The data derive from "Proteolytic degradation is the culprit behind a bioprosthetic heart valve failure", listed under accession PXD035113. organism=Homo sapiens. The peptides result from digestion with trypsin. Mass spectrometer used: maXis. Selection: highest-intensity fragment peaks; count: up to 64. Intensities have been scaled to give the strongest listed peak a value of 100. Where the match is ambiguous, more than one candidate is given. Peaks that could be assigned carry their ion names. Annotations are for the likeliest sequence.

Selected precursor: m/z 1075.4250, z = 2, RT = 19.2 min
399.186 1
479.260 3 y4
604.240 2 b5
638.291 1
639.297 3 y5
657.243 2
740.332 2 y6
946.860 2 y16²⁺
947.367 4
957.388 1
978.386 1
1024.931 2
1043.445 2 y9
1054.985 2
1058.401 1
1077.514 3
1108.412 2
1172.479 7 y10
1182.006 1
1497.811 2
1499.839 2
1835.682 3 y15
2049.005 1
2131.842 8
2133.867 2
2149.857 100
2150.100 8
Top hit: [+57.0215]-SLGEC[+57.0215]C[+57.0215]DVEDSTTC[+57.0215]FNAK
Conf.: speculative, 35%
Competing matches: none of these (fair, 65%)